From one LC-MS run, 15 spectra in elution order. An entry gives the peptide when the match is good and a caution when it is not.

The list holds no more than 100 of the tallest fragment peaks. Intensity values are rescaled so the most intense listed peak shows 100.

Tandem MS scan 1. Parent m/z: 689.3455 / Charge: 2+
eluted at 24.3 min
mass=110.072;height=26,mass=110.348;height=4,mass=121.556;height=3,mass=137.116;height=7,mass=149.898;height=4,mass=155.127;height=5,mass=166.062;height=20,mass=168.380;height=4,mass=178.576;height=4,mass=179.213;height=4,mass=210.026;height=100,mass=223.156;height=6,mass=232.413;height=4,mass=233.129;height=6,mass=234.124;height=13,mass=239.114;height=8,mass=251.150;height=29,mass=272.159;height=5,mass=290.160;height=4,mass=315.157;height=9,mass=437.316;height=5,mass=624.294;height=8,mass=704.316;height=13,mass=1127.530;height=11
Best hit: IHTGEK[Label:13C(6)15N(2)]PYEC[Carbamidomethyl]K[Label:13C(6)15N(2)]
How sure: very weak, 35%
Alternative assignments: LHTGEK[Label:13C(6)15N(2)]PYEC[Carbamidomethyl]K[Label:13C(6)15N(2)] (very weak, 35%)
Labelled peaks (best match): 251.150 is b2 | 110.072 is immonium H | 704.316 is y5 | 1127.530 is y9 | 315.157 is y2 | 624.294 is y10-17(2+) | 137.116 is y1-18 | 223.156 is a2 | 155.127 is y1

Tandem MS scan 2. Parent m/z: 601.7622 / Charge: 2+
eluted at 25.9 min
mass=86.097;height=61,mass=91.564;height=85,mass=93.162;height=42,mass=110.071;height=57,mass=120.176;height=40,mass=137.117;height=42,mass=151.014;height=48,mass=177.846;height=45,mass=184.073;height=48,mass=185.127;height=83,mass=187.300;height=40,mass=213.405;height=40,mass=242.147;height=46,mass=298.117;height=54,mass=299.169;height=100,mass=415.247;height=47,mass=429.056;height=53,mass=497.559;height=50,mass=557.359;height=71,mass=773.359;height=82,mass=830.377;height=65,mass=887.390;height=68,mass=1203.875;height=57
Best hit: SGGGGGGGGSSWGGR[Label:13C(6)15N(4)]
How sure: strong, 90%
Theoretical neutral mass: 1201.5100 Da | Mass error: -0.1 ppm
Labelled peaks: 299.169 is y3 | 185.127 is y1 | 773.359 is y8 | 887.390 is y10 | 830.377 is y9 | 298.117 is b5-18 | 184.073 is b3-18 | 242.147 is y2

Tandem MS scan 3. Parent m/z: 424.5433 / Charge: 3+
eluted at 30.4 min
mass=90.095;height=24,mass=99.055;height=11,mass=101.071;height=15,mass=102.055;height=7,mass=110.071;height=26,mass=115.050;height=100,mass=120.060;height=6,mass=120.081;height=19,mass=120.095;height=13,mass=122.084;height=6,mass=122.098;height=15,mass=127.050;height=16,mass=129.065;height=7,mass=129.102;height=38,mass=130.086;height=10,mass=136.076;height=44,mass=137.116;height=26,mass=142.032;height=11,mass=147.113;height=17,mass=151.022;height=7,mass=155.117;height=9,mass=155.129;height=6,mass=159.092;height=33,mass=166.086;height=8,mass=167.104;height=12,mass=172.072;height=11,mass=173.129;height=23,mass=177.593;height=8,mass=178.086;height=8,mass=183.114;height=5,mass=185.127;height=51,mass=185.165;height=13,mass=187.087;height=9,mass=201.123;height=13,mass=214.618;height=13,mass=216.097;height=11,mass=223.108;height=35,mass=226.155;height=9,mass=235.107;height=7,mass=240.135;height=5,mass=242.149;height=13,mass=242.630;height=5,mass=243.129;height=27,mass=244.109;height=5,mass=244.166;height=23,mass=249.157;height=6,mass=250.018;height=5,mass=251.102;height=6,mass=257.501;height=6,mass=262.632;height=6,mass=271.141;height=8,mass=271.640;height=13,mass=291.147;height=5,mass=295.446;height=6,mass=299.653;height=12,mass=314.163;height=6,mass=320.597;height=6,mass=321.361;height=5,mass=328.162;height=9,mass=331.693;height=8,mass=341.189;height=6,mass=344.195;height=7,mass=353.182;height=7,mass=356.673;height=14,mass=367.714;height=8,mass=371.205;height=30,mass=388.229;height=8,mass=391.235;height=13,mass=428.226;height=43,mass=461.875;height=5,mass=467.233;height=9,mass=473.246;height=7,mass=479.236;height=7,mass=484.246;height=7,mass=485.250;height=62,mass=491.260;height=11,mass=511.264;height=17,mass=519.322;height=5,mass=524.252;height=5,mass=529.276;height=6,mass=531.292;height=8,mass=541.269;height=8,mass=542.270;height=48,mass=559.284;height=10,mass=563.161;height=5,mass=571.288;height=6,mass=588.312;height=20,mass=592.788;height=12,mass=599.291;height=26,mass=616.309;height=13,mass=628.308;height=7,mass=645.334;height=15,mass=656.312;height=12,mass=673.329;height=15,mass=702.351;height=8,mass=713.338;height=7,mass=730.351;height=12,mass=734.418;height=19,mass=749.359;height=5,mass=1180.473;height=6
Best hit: HGK[Label:13C(6)15N(2)]GGGGGGGGGESGK[Label:13C(6)15N(2)]
How sure: very weak, 30%
Labelled peaks: 485.250 is y5 | 542.270 is y6 | 428.226 is y4 | 243.129 is y5(2+) | 137.116 is y1-18 | 599.291 is y7 | 110.071 is immonium H | 588.312 is a8 | 645.334 is a9 | 673.329 is b9 | 356.673 is b10-18(2+) | 271.640 is y6(2+) | 214.618 is y4(2+) | 616.309 is b8 | 656.312 is y8 | 299.653 is b8-18(2+) | 730.351 is b10 | 172.072 is internal GGG | 559.284 is b7 | 467.233 is y5-18 | 328.162 is b9-18(2+) | 271.141 is b7-18(2+) | 531.292 is a7 | 541.269 is b7-18 | 713.338 is y9 | 102.055 is immonium E | 484.246 is b6-18 | 155.129 is y1 | 262.632 is y6-18(2+) | 291.147 is y7-18(2+) | 524.252 is y6-18 | 242.630 is b6-18(2+)

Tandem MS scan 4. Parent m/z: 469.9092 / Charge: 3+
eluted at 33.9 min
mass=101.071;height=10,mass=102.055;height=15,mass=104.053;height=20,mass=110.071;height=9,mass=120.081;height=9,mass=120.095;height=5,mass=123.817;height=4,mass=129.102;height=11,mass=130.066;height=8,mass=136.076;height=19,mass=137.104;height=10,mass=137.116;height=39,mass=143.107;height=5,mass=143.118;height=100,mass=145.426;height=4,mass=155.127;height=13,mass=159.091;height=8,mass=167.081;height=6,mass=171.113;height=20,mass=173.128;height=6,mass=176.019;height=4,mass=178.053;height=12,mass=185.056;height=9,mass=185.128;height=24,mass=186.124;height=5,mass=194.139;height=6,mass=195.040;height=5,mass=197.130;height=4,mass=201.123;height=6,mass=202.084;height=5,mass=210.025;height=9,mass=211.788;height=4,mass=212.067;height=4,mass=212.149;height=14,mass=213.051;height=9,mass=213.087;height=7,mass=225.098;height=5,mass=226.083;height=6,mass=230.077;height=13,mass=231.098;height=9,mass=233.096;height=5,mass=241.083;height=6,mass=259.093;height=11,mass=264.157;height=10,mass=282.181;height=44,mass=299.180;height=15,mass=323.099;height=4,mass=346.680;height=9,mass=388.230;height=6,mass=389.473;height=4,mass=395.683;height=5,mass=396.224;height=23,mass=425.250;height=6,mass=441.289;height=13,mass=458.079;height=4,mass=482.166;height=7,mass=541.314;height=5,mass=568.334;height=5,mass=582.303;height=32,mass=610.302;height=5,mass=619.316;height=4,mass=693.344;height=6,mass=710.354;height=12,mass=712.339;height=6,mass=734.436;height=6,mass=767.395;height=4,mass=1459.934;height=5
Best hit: AVEEMNGK[Label:13C(6)15N(2)]EISGK[Label:13C(6)15N(2)]
How sure: moderate, 75%
Labelled peaks: 143.118 is a2 | 137.116 is y1-18 | 171.113 is b2 | 104.053 is immonium M | 299.180 is y3 | 102.055 is immonium E | 212.149 is y2 | 155.127 is y1 | 194.139 is y2-18 | 734.436 is y7 | 541.314 is y5 | 610.302 is y11-18(2+) | 619.316 is y11(2+)

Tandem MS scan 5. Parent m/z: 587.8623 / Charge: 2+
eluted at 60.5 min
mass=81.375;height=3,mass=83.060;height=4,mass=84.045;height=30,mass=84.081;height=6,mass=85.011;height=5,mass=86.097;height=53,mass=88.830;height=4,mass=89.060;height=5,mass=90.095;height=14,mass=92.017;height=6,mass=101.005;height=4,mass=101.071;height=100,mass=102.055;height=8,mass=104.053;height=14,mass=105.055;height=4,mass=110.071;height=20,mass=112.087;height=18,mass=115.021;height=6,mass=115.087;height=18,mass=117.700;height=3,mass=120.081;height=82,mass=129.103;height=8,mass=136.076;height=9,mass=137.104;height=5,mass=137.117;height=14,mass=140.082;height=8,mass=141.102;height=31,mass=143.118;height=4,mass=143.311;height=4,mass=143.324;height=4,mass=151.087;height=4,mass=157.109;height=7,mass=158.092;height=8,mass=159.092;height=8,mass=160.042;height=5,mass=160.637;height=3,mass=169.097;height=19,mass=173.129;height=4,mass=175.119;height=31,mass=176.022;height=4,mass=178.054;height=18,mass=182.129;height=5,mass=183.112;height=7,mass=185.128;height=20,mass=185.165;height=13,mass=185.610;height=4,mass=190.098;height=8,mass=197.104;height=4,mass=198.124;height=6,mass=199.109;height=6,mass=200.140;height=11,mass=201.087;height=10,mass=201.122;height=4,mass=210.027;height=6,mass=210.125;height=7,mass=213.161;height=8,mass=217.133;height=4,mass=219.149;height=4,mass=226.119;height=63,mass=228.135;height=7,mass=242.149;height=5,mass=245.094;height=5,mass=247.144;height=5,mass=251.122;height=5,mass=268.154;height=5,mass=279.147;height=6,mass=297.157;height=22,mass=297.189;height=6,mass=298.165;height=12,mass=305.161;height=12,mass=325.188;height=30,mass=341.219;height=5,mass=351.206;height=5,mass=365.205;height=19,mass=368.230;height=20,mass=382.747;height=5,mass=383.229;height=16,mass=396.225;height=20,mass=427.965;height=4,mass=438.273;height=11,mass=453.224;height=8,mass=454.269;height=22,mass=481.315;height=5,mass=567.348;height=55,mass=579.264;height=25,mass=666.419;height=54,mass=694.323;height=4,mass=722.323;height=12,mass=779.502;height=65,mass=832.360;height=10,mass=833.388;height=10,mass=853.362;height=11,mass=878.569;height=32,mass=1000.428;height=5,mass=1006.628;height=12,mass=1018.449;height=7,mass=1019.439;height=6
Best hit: APQVLVLAPTR[Label:13C(6)15N(4)]
How sure: very strong, 99%
Theoretical neutral mass: 1173.7109 Da | Mass error: -0.7 ppm
Labelled peaks: 101.071 is immonium Q | 779.502 is y7 | 567.348 is y5 | 666.419 is y6 | 86.097 is immonium L/I | 878.569 is y8 | 141.102 is a2 | 325.188 is internal PQV | 84.045 is immonium Q-17 | 454.269 is y4 | 297.157 is b3 | 185.128 is y1 | 368.230 is a4 | 396.225 is b4 | 169.097 is b2 | 383.229 is y3 | 1006.628 is y9 | 438.273 is internal PQVL | 279.147 is b3-18 | 341.219 is internal QVL | 151.087 is b2-18

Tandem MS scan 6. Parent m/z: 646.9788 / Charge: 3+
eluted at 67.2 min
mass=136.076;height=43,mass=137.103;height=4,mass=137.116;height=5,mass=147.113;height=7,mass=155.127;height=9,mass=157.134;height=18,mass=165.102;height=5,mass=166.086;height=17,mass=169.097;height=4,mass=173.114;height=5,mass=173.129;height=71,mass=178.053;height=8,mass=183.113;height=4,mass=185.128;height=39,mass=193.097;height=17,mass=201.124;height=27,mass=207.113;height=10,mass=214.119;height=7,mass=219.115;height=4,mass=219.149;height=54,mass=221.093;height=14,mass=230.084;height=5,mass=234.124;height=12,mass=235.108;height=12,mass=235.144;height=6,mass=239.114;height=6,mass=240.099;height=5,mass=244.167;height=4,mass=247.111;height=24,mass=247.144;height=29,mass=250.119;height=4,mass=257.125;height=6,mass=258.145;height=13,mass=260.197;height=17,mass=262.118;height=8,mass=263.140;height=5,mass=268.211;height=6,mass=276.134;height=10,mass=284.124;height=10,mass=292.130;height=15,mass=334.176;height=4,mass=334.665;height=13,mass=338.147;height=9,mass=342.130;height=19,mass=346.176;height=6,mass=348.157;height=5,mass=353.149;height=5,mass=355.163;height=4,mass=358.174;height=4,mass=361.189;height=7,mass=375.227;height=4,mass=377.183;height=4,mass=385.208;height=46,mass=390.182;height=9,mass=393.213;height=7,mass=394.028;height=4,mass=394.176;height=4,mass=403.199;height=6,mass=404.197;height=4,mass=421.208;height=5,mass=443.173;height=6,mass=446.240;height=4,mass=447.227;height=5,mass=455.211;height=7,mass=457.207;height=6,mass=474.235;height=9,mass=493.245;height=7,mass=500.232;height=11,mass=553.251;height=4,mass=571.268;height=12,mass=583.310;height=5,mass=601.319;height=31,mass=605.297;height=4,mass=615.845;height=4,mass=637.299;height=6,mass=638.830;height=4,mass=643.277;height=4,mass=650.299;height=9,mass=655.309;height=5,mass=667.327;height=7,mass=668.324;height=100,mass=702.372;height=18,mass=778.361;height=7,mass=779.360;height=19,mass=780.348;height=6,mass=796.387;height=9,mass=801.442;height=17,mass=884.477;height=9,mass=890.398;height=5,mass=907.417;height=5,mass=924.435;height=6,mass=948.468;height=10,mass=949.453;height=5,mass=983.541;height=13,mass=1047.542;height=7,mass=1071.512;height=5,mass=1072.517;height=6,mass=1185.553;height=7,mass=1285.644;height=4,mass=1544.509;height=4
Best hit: SLGYAYVNFQQPADAER[Label:13C(6)15N(4)]
How sure: very strong, 99%
Theoretical neutral mass: 1937.9147 Da | Mass error: -0.1 ppm
Labelled peaks: 668.324 is y6 | 173.129 is a2 | 385.208 is y3 | 136.076 is immonium Y | 185.128 is y1 | 201.124 is b2 | 779.360 is y7-17 | 193.097 is internal GY-28 | 292.130 is internal GYA | 221.093 is internal GY | 258.145 is b3 | 334.665 is y6(2+) | 571.268 is y5 | 235.108 is internal YA | 234.124 is internal NF-28 | 500.232 is y4 | 207.113 is internal YA-28 | 276.134 is internal FQ | 284.124 is internal PAD | 796.387 is y7 | 474.235 is b5-18 | 390.182 is y7-17(2+) | 262.118 is internal NF | 393.213 is a4 | 361.189 is internal VNF | 1185.553 is y10 | 214.119 is internal VN | 257.125 is internal QQ | 235.144 is internal YV-28 | 924.435 is y8 | 637.299 is b6-18 | 403.199 is b4-18 | 1072.517 is y9 iso1 | 421.208 is b4 | 1071.512 is y9 | 655.309 is b6 | 263.140 is internal YV | 907.417 is y8-17 | 377.183 is internal YVN | 183.113 is b2-18 | 355.163 is internal PADA | 169.097 is internal PA | 334.176 is internal LGY

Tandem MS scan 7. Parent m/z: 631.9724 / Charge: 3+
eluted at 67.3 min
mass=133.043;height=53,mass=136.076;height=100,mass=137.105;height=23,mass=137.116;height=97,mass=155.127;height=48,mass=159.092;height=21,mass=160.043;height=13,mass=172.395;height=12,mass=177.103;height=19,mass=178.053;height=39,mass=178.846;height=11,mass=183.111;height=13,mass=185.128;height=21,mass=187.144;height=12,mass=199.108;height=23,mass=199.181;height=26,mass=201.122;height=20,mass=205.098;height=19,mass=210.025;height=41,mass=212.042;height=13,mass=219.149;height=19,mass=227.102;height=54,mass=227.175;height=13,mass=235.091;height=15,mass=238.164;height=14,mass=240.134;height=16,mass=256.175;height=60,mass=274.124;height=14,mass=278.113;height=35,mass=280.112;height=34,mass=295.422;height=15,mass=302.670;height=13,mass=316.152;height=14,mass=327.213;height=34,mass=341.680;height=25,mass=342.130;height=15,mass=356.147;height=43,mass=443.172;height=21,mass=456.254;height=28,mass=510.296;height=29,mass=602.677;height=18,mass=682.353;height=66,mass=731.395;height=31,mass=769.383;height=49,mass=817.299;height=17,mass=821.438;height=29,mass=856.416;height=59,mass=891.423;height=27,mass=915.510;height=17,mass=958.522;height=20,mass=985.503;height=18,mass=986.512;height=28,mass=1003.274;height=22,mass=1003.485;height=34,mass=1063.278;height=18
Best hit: SK[Label:13C(6)15N(2)]GFGFVC[Carbamidomethyl]FSSPEEATK[Label:13C(6)15N(2)]
How sure: very strong, 99%
Theoretical neutral mass: 1892.8949 Da | Mass error: +0.2 ppm
Labelled peaks: 137.116 is y1-18 | 682.353 is y6 | 256.175 is y2 | 856.416 is y8 | 133.043 is immonium C(cam) | 769.383 is y7 | 155.127 is y1 | 356.147 is internal PEE | 327.213 is y3 | 1003.485 is y9 | 731.395 is b7 | 456.254 is y4 | 891.423 is b8 | 341.680 is y6(2+) | 238.164 is y2-18

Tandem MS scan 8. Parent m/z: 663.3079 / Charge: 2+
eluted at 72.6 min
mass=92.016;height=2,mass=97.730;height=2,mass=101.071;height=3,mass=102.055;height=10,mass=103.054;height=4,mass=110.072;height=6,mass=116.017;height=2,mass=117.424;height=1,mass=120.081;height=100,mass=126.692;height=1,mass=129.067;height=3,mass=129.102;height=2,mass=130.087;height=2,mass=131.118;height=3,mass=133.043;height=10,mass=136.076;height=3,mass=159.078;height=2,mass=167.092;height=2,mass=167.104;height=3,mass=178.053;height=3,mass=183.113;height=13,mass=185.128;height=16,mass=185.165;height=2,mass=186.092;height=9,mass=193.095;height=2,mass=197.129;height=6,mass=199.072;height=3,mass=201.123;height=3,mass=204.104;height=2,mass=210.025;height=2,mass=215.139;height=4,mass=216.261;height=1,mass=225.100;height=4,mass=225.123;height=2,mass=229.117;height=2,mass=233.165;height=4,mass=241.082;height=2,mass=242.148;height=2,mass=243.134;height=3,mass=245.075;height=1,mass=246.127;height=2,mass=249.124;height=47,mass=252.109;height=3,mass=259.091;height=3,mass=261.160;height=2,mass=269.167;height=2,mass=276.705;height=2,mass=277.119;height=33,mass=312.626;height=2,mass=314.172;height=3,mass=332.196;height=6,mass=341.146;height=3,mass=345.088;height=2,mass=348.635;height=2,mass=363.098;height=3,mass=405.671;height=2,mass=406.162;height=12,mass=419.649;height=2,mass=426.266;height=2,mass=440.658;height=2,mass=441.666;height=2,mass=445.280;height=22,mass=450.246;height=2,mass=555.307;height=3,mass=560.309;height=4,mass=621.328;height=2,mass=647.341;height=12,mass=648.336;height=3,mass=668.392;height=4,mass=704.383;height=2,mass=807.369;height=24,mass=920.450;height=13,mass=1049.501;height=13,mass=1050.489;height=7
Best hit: FEELC[Carbamidomethyl]SDLFR[Label:13C(6)15N(4)]
How sure: very strong, 99%
Theoretical neutral mass: 1324.5997 Da | Mass error: +1.2 ppm
Labelled peaks: 120.081 is immonium F | 249.124 is a2 | 277.119 is b2 | 807.369 is y6 | 445.280 is y3 | 185.128 is y1 | 1049.501 is y8 | 920.450 is y7 | 647.341 is y5 | 406.162 is b3 | 133.043 is immonium C(cam) | 102.055 is immonium E | 332.196 is y2 | 233.165 is internal LF-28 | 215.139 is internal EL-28 | 560.309 is y4 | 363.098 is internal C[Carbamidomethyl]SD | 259.091 is internal EE | 243.134 is internal EL | 201.123 is internal DL-28 | 241.082 is internal EE-18 | 261.160 is internal LF | 345.088 is internal C[Carbamidomethyl]SD-18 | 229.117 is internal DL | 225.123 is internal EL-18

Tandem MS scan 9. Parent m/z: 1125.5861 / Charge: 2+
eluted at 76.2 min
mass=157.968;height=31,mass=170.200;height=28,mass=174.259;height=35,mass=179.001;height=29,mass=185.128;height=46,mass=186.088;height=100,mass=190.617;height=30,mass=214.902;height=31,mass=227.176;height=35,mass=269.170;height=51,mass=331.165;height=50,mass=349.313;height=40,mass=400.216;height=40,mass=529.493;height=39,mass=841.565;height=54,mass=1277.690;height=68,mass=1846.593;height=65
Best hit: GQLNADEISLR[Label:13C(6)15N(4)]PAQSFLMNK[Label:13C(6)15N(2)]
How sure: weak, 45%
Labelled peaks: 186.088 is b2 | 269.170 is y2 | 400.216 is y3

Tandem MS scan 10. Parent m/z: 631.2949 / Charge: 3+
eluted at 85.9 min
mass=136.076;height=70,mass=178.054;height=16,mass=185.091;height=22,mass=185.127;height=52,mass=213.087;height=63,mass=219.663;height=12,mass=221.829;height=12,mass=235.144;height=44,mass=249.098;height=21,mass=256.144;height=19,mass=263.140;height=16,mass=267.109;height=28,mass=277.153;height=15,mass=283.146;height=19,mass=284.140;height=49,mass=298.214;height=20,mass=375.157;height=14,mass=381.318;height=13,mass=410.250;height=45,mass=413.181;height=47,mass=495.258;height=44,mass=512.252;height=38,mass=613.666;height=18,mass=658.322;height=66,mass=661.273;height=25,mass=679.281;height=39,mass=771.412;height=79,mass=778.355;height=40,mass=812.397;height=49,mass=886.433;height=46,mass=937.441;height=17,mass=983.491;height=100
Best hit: EHPWEVMPDLYFYR[Label:13C(6)15N(4)]
How sure: very strong, 99%
Theoretical neutral mass: 1890.8639 Da | Mass error: -0.5 ppm
Labelled peaks: 983.491 is y7 | 771.412 is y5 | 136.076 is immonium Y | 658.322 is y4 | 213.087 is internal PD | 185.127 is y1 | 284.140 is internal PW | 413.181 is internal PWE | 886.433 is y6 | 495.258 is y3 | 778.355 is b6 | 679.281 is b5 | 512.252 is internal PWEV | 267.109 is b2 | 661.273 is b5-18 | 185.091 is internal PD-28 | 249.098 is b2-18 | 256.144 is internal PW-28 | 277.153 is internal LY

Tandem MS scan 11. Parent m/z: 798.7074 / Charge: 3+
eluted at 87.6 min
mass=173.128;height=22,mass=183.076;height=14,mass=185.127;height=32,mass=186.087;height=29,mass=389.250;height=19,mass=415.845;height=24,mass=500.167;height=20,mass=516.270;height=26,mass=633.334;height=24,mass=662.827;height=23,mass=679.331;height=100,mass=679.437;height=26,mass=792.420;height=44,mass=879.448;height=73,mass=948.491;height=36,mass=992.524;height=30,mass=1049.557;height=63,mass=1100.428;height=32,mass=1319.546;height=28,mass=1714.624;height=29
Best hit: ANPDPNC[Carbamidomethyl]C[Carbamidomethyl]LGVFGLSLYTTER[Label:13C(6)15N(4)]
How sure: strong, 90%
Theoretical neutral mass: 2393.1019 Da | Mass error: -0.7 ppm
Labelled peaks: 679.331 is y5 | 879.448 is y7 | 1049.557 is y9 | 792.420 is y6 | 185.127 is y1 | 992.524 is y8 | 186.087 is b2 | 516.270 is y4

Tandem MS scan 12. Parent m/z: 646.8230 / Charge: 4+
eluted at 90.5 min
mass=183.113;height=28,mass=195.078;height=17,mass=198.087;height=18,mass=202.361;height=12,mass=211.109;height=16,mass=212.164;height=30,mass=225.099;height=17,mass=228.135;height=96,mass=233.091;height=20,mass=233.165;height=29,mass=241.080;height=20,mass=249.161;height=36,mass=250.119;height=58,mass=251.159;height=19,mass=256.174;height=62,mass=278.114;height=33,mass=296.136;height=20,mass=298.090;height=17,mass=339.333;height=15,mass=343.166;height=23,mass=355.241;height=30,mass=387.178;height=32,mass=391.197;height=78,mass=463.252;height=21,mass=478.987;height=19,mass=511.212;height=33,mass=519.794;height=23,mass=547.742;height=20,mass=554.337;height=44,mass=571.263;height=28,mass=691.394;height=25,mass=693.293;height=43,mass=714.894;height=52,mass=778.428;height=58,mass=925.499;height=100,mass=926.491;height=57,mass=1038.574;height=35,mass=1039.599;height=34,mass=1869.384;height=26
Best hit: EENK[Label:13C(6)15N(2)]SDMNTVLNYIFSHAQVTK[Label:13C(6)15N(2)]
How sure: strong, 90%
Theoretical neutral mass: 2583.2610 Da | Mass error: +0.7 ppm
Labelled peaks: 925.499 is y8 | 391.197 is internal LNY | 256.174 is y2 | 778.428 is y7 | 714.894 is y12(2+) | 554.337 is y5 | 693.293 is b6-18 | 1038.574 is y9 | 355.241 is y3 | 691.394 is y6 | 519.794 is y9(2+) | 463.252 is y8(2+) | 296.136 is internal SHA | 241.080 is b2-18

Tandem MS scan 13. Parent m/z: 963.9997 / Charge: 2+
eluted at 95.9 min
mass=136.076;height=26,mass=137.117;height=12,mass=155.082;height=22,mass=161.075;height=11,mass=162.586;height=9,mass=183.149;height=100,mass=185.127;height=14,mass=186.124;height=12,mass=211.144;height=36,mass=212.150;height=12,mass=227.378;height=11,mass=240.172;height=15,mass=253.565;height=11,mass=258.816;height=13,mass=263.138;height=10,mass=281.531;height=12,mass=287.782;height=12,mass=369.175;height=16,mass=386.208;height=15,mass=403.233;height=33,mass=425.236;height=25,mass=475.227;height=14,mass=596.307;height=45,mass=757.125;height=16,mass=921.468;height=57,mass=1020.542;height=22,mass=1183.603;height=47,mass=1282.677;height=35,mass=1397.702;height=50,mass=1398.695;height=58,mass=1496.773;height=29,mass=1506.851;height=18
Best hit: YGPIVDVYVPLDFYTR[Label:13C(6)15N(4)]
How sure: very strong, 99%
Theoretical neutral mass: 1925.9803 Da | Mass error: +2.4 ppm
Labelled peaks: 1398.695 is y11 iso1 | 921.468 is y7 | 1397.702 is y11 | 1183.603 is y9 | 596.307 is y4 | 1282.677 is y10 | 1496.773 is y12 | 136.076 is immonium Y | 1020.542 is y8 | 185.127 is y1

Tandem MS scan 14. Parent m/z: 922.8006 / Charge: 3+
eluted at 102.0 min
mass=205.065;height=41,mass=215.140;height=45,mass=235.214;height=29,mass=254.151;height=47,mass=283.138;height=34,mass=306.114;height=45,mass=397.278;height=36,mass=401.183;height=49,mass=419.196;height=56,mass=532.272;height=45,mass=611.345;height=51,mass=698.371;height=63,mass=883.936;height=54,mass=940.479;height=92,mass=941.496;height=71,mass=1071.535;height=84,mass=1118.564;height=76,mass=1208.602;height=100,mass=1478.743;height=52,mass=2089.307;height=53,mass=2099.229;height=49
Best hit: ITGM[Oxidation]LLEIDNSELLHMLESPESLR[Label:13C(6)15N(4)]
How sure: strong, 90%
Theoretical neutral mass: 2765.3855 Da | Mass error: -2.0 ppm
Labelled peaks: 1208.602 is y10 | 940.479 is y8 | 1071.535 is y9 | 1118.564 is b20-17(2+) | 698.371 is y6 | 419.196 is b4 | 611.345 is y5 | 401.183 is b4-18 | 254.151 is b3-18 | 215.140 is b2 | 306.114 is internal TGM[Oxidation] | 532.272 is b5 | 205.065 is internal GM[Oxidation]

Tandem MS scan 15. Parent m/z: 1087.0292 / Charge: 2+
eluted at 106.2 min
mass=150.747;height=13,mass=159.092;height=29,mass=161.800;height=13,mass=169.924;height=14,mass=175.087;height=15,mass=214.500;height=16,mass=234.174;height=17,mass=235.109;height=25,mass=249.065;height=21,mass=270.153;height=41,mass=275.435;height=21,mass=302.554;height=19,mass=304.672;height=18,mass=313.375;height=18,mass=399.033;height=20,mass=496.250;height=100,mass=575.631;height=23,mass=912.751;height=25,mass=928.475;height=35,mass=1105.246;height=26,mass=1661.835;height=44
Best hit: DFSWSPGGNIIAFWVPEDK[Label:13C(6)15N(2)]
How sure: weak, 45%
Labelled peaks: 496.250 is y4 | 270.153 is y2 | 928.475 is y7 | 159.092 is immonium W | 235.109 is a2

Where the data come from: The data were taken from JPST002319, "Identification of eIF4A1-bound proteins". Source organism: Homo sapiens. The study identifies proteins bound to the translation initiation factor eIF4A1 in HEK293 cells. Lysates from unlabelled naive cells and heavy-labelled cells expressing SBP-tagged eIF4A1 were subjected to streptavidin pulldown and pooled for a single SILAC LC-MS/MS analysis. Experimental condition: strain: HEK293; material: cells; extract: streptavidin pulldown; silac mix: light naive cells vs heavy SBP-tagged eIF4A1-expressing cells. Proteolytic enzyme: trypsin. Instrument used: Q Exactive.